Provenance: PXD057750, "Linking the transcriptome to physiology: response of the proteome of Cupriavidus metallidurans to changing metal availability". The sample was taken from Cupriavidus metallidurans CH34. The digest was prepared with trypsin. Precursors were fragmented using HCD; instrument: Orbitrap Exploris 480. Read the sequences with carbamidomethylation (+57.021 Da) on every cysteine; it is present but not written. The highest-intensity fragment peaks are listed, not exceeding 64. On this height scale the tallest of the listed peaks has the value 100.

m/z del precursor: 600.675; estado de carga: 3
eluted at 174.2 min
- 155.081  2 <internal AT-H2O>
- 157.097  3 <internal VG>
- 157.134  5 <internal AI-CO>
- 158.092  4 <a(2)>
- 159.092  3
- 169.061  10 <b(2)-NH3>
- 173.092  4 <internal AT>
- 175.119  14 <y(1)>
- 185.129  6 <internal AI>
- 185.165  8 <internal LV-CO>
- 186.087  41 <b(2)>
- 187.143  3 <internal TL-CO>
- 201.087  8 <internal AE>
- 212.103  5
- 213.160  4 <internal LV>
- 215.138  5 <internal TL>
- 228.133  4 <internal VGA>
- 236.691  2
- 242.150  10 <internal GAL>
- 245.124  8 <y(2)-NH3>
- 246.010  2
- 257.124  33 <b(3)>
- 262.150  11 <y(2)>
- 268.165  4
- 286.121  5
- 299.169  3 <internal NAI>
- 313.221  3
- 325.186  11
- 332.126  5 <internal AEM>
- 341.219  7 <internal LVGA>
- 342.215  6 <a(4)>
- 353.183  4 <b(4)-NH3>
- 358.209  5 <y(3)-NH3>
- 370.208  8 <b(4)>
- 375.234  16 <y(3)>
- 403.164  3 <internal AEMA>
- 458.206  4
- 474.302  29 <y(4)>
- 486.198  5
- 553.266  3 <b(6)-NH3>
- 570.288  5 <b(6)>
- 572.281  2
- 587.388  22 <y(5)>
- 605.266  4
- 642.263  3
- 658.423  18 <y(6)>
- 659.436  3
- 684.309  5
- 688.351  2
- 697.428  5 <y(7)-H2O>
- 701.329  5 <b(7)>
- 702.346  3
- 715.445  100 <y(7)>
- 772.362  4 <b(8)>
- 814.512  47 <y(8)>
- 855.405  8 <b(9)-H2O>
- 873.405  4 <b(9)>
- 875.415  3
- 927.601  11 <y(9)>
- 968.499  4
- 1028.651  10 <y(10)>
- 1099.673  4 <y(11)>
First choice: ANAIAEMATLVGALVLSR
Estimated confidence: almost certain
Monoisotopic mass: 1798.9975 Da
Intensity explained: 88%
Bonds covered: 15 of 17
From protein: Transcriptional regulator, TetR-family (Rmet_3608, Q1LH96)
Position in protein: 155-172
Observed mass: 1799.003 Da
Order taken from the database: A1-N2, A5-E6